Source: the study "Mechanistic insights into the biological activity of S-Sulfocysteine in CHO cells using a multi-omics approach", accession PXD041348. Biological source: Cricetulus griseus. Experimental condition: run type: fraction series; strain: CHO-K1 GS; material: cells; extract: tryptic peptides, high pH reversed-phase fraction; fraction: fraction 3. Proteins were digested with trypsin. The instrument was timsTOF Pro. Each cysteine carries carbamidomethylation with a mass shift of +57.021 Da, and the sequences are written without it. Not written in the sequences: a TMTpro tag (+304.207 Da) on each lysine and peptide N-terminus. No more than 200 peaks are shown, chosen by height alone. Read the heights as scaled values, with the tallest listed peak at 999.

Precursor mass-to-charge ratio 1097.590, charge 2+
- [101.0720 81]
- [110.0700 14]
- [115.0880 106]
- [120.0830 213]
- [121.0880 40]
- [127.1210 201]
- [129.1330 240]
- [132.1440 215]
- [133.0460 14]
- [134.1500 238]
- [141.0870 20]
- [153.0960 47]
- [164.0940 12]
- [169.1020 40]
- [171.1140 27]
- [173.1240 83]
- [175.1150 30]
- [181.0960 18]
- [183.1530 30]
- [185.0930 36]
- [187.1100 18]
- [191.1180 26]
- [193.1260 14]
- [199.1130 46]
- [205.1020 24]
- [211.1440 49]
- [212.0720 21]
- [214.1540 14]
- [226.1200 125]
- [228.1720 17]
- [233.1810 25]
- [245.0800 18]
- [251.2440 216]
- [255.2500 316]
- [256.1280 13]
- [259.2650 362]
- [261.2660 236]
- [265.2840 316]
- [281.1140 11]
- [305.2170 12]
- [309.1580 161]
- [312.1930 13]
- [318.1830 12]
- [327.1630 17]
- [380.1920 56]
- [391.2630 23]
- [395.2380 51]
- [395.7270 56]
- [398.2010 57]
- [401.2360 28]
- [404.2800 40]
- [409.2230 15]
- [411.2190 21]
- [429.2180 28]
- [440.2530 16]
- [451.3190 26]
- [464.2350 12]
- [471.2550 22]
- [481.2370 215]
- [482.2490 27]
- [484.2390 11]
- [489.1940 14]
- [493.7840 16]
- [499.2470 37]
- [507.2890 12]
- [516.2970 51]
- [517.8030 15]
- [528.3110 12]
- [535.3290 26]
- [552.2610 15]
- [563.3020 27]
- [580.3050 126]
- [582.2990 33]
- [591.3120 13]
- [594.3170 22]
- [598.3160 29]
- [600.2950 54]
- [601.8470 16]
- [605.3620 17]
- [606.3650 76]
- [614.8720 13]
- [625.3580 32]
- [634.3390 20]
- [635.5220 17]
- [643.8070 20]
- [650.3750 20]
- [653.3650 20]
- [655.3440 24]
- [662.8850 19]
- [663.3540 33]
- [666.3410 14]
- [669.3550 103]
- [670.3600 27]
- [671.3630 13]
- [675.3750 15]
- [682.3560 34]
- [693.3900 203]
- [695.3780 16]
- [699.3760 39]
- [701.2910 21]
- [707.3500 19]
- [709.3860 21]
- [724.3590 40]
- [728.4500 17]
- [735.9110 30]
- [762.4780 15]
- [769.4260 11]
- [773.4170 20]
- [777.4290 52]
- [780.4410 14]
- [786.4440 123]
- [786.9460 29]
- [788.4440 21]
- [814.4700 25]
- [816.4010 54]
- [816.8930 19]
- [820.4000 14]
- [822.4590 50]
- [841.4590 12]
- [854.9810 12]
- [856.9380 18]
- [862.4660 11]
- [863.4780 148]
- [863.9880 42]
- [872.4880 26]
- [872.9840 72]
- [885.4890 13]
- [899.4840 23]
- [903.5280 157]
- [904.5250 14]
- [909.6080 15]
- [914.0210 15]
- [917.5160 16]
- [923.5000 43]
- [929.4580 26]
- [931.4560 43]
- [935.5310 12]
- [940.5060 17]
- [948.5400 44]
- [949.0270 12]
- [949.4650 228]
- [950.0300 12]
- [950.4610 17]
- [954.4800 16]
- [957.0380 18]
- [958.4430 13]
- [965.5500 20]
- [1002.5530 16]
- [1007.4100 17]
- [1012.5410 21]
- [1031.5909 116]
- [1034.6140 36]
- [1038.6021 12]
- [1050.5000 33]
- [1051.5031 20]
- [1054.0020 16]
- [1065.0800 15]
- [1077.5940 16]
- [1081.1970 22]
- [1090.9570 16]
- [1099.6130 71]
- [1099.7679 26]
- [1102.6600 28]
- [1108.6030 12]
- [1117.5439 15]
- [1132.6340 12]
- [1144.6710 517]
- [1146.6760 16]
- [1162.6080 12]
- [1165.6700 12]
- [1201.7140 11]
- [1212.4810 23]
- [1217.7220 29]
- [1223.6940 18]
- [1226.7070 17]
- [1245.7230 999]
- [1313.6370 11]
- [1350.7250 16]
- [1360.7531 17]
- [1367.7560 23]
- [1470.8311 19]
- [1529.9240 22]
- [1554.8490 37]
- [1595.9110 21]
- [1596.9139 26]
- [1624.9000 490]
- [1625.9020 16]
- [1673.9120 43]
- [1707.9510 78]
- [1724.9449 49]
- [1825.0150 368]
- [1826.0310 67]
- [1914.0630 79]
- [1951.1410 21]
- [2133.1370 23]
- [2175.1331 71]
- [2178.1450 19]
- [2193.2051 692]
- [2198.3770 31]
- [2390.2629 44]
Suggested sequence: VMASPLQITPQTATVAFD [99%]
Calculated monoisotopic mass: 2193.1676 Da
Share of listed intensity explained: 42%
Backbone bonds with an ion: 11 of 17
Neutral mass: 2193.165 Da
Peptide ends: one end was not made by the enzyme
Order taken from the database: P5-L6, P10-Q11, T12-A13, T14-A16, F17-D18
Interpreted peaks:
101.0720,Q immonium
120.0830,F immonium
121.0880,F immonium 13C
127.1210,reporter
129.1330,reporter
132.1440,reporter
134.1500,reporter
256.1280,internal ASP
281.1140,y2
305.2170,whole tag
312.1930,internal ITP
318.1830,internal VAF
398.2010,internal PQTA
404.2800,b1
440.2530,internal QITP
535.3290,b2
552.2610,y5
598.3160,internal PQTATV
606.3650,b3
675.3750,b4-H2O
693.3900,b4
724.3590,y7
903.5280,b6
904.5250,b6 13C
931.4560,y9-H2O
949.4650,y9
950.4610,y9 13C
1031.5909,b7
1050.5000,y10
1051.5031,y10 13C
1144.6710,b8
1217.7220,a9
1245.7230,b9
1470.8311,b11
1554.8490,b12-NH3
1624.9000,b13-H2O
1625.9020,b13-H2O 13C
1825.0150,b15-H2O
1826.0310,b15-H2O 13C
1914.0630,b16